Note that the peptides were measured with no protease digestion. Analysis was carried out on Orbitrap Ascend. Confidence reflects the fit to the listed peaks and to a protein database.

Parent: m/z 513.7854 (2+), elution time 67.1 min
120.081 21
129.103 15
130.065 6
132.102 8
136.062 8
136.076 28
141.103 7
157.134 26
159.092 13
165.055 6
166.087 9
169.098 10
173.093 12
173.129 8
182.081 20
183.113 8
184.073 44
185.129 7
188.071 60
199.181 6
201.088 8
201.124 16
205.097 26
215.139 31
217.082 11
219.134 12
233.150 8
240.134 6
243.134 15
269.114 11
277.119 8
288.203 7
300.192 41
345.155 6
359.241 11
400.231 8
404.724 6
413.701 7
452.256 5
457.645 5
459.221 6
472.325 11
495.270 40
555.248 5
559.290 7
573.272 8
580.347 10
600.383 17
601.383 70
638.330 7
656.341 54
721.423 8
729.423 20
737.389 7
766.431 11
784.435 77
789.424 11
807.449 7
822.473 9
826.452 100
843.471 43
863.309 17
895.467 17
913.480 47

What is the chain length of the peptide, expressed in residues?
It has 9 residues.

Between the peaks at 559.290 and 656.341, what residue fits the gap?
The two peaks differ by 97.051; this matches proline (P), residue mass 97.053.

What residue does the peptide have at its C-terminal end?
That is tryptophan (W).

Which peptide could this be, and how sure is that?
1. IEKPPVGTW - 99%

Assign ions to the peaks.
imm. W 159.092
y1 205.097
a2 215.139
b2 243.134
y3-18 345.155
y5 559.290
y6-18 638.330
y6 656.341
b7 721.423
y7-18 766.431
y7 784.435
b8 822.473
y8-18 895.467
y8 913.480
Another precursor seems to contribute: ALNEQIARL (2+, m/z 514.30): y1 132.102, b2 185.129, y2 288.203, y3 359.241, y4 472.325, y5 600.383, y6 729.423, y7 843.471